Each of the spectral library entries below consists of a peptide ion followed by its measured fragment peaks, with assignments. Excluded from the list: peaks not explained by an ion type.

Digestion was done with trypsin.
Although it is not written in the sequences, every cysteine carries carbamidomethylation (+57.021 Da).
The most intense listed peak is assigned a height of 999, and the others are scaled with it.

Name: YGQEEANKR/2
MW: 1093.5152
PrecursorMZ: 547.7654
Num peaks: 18
84.045 93 E-H2O immonium
84.081 161 K-NH3 immonium
101.071 475 Q immonium
136.075 999 Y immonium
175.119 414 y(1)
186.087 83 internal GQ
221.092 105 b(2)
349.148 107 b(3)
428.712 173 y(7)-H2O^2+
429.209 313 y(7)-NH3^2+
437.720 171 y(7)^2+
466.232 727 y(8)^2+
488.293 362 y(4)
538.763 78 prec-H2O^2+
539.253 422 prec-NH3^2+
617.332 377 y(5)
746.378 502 y(6)
931.455 160 y(8)
Match confidence: 0.99

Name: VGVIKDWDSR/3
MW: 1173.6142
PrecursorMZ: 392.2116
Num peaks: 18
84.081 310 K-NH3 immonium
86.097 972 L/I immonium
88.040 23 D immonium
129.102 999 a(2)
157.097 173 b(2)
158.092 24 y(1)-NH3
175.119 192 y(1)
245.126 27 y(2)-NH3
262.150 617 y(2)
377.175 56 y(3)
395.176 22 y(6)-NH3^2+
403.692 198 y(6)^2+
460.234 136 y(7)^2+
538.280 259 y(9)^2+
545.234 33 internal KDWD
563.257 133 y(4)
678.282 357 y(5)
806.379 262 y(6)
Match confidence: 0.99

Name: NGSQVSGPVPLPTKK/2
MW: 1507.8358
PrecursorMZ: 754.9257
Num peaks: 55
129.102 262 y(1)-H2O
130.086 67 y(1)-NH3
144.077 25 a(2)
147.113 129 y(1)
171.113 23 internal PT-CO
172.072 235 b(2)
199.108 18 internal PT
200.139 57 internal QV-CO
216.097 103 internal SQ
228.134 46 internal QV
231.108 20 a(3)
241.093 137 b(3)-H2O
242.075 40 b(3)-NH3
259.104 124 b(3)
273.118 21 internal GSQ
275.208 58 y(2)
315.166 26 internal SQV
327.202 126 internal PTK
369.152 258 b(4)-H2O
370.135 120 b(4)-NH3
372.188 22 internal GSQV
387.160 245 b(4)
455.297 80 y(4)-H2O
458.235 58 a(5)
468.217 61 b(5)-H2O
469.202 99 b(5)-NH3
473.307 567 y(4)
486.229 197 b(5)
537.339 56 internal PLPTK
555.253 45 b(6)-H2O
573.262 43 b(6)
612.274 40 b(7)-H2O
613.255 25 b(7)-NH3
616.872 62 y(12)-H2O^2+
617.364 100 y(12)-NH3^2+
625.874 57 y(12)^2+
630.280 23 b(7)
665.438 22 y(6)-H2O
669.392 78 y(13)^2+
683.443 597 y(6)
697.902 67 y(14)^2+
745.917 93 prec-H2O^2+
746.414 282 prec-NH3^2+
782.506 15 y(7)
809.376 56 b(9)-NH3
826.401 57 b(9)
879.564 248 y(8)
936.587 422 y(9)
1018.524 24 b(11)-H2O
1019.507 17 b(11)-NH3
1020.509 18 b(11)-NH3 isotope
1023.619 999 y(10)
1036.536 93 b(11)
1122.687 347 y(11)
1233.724 41 y(12)-NH3
Match confidence: 0.99